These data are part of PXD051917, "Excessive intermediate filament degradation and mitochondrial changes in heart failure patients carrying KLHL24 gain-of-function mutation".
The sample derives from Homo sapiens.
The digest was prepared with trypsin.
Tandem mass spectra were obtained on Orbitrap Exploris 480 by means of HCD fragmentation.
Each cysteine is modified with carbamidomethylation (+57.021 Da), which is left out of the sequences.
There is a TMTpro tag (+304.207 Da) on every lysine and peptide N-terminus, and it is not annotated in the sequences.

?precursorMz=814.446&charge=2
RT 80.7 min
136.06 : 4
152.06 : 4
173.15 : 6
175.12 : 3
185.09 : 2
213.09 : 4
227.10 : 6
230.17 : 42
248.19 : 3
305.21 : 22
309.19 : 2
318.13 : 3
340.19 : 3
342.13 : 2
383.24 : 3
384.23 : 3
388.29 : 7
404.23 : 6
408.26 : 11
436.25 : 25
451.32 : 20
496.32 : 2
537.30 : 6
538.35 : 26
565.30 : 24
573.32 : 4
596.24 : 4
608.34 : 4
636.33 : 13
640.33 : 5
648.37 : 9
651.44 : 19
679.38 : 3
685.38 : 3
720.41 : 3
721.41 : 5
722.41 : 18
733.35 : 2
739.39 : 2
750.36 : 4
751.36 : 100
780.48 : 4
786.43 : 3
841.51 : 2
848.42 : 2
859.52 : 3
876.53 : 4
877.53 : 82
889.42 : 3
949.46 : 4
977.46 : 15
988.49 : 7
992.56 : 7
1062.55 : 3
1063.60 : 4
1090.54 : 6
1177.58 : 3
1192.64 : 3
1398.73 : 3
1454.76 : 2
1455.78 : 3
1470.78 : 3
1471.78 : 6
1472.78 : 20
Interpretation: MEADPELSK
How sure: 99%
Matched intensity: 67%
Backbone bonds with an ion: 8 of 8
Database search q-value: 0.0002
From protein: U5 small nuclear ribonucleoprotein 200 kDa helicase (SNRNP200, O75643)
Species: Homo sapiens
Precursor neutral mass: 1626.877 Da
Order not shown by the fragments: none
Fragment ions: internal-DP-CO 185.09 | internal-DP 213.09 | internal-PE 227.10 | intact tag 305.21 | internal-PEL 340.19 | internal-DPE 342.13 | a_1 408.26 | b_1 436.25 | y_1 451.32 | a_2 537.30 | y_2 538.35 | b_2 565.30 | a_3 608.34 | b_3 636.33 | y_3 651.44 | b_4-H2O 733.35 | b_4 751.36 | y_4 780.48 | b_5 848.42 | y_5-H2O 859.52 | y_5 877.53 | a_6 949.46 | b_6 977.46 | y_6 992.56 | a_7 1062.55 | y_7 1063.60 | b_7 1090.54 | b_8 1177.58 | y_8 1192.64
Likely also present: YGDVPCLDQTR (2+), giving y_1 175.12 | y_3 404.23 | b_3 640.33 | b_4 739.39 | y_7 889.42 | y_8 988.49